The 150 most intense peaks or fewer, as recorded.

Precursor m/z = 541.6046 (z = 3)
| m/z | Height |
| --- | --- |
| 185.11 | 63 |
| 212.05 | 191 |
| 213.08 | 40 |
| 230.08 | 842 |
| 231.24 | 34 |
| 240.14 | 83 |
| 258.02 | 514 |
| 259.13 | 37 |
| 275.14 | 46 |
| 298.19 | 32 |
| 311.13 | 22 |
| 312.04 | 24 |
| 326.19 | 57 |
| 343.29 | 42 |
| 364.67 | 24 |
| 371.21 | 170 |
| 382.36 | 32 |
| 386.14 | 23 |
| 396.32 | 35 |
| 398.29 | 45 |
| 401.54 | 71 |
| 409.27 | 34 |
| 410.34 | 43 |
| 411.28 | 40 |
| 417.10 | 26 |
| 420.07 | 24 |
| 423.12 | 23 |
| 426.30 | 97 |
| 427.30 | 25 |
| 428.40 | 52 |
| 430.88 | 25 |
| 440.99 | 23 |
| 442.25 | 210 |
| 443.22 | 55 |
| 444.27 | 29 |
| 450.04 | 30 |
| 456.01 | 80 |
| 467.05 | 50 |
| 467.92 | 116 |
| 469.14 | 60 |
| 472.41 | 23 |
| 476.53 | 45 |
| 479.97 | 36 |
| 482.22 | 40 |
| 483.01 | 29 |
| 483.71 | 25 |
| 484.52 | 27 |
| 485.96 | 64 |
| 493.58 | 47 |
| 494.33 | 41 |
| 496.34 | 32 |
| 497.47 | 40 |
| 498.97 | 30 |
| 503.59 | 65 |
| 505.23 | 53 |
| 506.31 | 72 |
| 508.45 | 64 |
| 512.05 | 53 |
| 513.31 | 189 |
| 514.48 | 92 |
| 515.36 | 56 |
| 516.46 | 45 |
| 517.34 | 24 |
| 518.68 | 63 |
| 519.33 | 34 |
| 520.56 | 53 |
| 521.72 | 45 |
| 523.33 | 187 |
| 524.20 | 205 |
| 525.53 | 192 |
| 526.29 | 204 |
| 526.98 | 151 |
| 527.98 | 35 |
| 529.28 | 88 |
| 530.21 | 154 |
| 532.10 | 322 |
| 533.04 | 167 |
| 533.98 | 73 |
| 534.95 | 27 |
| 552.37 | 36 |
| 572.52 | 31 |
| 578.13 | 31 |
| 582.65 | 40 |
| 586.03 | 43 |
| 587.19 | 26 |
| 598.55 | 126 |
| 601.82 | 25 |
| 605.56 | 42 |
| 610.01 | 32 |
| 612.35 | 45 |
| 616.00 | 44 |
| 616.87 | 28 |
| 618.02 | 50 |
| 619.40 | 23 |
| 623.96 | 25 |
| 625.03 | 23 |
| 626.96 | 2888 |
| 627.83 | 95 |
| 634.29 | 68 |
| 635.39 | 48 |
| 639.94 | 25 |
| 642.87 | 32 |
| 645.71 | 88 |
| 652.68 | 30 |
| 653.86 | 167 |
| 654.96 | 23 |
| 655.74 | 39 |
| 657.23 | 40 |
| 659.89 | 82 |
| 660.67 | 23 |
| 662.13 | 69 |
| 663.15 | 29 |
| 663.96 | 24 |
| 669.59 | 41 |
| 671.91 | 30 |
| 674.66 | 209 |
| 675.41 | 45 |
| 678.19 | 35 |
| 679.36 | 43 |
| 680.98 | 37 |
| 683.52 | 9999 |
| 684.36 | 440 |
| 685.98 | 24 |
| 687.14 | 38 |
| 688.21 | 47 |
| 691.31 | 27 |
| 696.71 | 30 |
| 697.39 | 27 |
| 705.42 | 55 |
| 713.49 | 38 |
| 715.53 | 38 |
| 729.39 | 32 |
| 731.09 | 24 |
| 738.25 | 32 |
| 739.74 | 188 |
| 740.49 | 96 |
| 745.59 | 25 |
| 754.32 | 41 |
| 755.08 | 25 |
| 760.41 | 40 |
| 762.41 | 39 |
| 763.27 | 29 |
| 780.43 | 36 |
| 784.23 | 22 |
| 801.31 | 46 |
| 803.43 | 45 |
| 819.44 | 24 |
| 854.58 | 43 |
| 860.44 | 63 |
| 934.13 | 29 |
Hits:
1. [Carbamidomethyl]-SLIGERFTEEEQK [0.80]
2. none of these [0.20]
Measured neutral mass: 1621.792 Da
What each peak is:
626.96: y10++
683.52: y11++
230.08: a2

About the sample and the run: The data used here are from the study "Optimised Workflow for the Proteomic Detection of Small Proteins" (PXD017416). This one is from Bacillus subtilis subsp. subtilis str. 168. Conditions of this sample: strain: 168 trp+; material: cells (intracellular proteins); extract: Lys-C digest; method: LTQ Orbitrap Elite, CID. The data were collected using CID fragmentation. Expect fragment mass errors of up to 0.5 m/z.